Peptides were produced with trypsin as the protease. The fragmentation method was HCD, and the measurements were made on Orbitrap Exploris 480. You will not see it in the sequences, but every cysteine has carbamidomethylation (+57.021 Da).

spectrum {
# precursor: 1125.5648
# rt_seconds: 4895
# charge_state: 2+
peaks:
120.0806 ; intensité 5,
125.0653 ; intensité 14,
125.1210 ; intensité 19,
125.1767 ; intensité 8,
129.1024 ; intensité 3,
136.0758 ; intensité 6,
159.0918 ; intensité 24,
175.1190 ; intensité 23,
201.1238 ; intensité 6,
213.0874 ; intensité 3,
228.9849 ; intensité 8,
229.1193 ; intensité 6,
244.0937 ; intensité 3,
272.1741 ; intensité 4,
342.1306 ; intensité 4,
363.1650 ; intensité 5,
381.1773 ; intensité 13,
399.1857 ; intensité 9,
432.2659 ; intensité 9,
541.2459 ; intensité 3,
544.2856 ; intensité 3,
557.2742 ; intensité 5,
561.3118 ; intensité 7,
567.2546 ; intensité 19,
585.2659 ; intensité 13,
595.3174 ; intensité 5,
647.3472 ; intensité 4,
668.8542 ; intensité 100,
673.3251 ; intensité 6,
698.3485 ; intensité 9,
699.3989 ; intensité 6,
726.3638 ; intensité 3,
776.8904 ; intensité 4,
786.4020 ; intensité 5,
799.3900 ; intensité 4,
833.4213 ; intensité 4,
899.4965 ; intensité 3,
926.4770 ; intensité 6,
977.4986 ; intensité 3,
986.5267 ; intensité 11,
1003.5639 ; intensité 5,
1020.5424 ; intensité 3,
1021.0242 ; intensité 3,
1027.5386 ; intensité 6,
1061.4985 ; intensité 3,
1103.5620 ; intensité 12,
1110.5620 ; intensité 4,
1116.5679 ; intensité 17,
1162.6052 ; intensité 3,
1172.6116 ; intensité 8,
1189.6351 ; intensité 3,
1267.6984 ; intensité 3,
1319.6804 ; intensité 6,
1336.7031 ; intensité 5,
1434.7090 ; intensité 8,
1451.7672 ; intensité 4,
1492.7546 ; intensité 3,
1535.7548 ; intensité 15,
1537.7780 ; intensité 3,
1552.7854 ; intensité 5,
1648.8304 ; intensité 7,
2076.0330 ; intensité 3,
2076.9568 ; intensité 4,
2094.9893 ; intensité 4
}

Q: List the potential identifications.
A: {"(pyro)-QVSTWLTDFWSLLEETRR": "very strong"}

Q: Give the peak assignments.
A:
mz,ion
120.08,Imm-F
159.09,Imm-W
175.12,y1
201.12,int. SL
381.18,b4-H2O
399.19,b4
432.27,y3
544.29,y4-NH3
557.27,a5
561.31,y4
567.25,b5-H2O
585.27,b5
595.32,y9++
668.85,y10++
673.33,y5-NH3
698.35,b6
726.36,y11++
776.89,y12++
786.40,y6-NH3
799.39,b7
833.42,y13++
899.50,y7-NH3
926.48,y14++
986.53,y8-NH3
1003.56,y8
1061.50,b9
1116.57,prec-H2O++
1172.61,y9-NH3
1189.64,y9
1319.68,y10-NH3
1336.70,y10
1434.71,y11-NH3
1535.75,y12-NH3
1552.79,y12
1648.83,y13-NH3
2076.03,b17

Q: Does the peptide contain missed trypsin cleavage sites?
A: 1 found, after R17.

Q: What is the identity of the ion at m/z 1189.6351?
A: Ion y9 is the peak at m/z 1189.6351: the last 9 residues (WSLLEETRR), charge 1+.

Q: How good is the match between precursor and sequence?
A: Taking 1125.5631 as the calculated m/z, the error equals +1.5 ppm.

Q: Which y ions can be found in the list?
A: y1, y3, y4, y8, y9, y10, y11, y12, y13 and y14.